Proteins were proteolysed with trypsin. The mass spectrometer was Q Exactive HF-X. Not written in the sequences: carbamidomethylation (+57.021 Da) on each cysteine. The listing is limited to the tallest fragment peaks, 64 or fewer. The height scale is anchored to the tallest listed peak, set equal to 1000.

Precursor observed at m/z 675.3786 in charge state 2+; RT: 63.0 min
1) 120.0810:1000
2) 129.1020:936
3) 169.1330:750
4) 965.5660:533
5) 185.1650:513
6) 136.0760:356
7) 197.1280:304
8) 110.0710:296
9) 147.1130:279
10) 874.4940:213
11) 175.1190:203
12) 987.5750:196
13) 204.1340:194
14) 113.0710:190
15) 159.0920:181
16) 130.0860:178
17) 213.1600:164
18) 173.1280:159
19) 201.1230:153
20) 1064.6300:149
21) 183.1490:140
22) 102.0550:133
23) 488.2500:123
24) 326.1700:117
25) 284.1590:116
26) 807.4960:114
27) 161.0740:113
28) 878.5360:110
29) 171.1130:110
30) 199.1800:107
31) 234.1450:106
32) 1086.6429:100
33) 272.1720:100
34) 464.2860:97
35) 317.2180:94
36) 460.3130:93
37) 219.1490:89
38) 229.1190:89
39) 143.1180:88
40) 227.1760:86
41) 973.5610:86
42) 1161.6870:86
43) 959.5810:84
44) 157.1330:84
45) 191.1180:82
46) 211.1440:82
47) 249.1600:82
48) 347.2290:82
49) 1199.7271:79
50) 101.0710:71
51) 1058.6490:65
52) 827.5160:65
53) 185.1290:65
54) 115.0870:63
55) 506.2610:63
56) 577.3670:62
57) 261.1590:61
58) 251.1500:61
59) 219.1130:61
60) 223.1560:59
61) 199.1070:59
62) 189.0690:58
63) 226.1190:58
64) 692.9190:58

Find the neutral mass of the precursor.
The value is 1348.743 Da, the product of (m/z − 1.00728) and 2.

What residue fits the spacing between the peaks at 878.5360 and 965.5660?
The distance between the peaks is 87.0300, which fits the residue mass of serine (S), 87.0320.

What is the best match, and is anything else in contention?
1. GMPVSAFTVILSK: firm, 99%

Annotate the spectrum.
120.0810 (imm. F), 129.1020 (y1-18), 130.0860 (y1-17), 147.1130 (y1), 161.0740 (a2), 189.0690 (b2), 234.1450 (y2), 284.1590 (internal-PVS), 347.2290 (y3), 460.3130 (y4), 807.4960 (y7), 878.5360 (y8), 965.5660 (y9), 1064.6300 (y10), 1161.6870 (y11)

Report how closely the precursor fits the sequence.
The theoretical value, m/z 675.3785, yields a relative error of +0.1 ppm.

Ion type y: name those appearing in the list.
y1, y2, y3, y4, y7, y8, y9, y10 and y11.

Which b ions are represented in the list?
b2.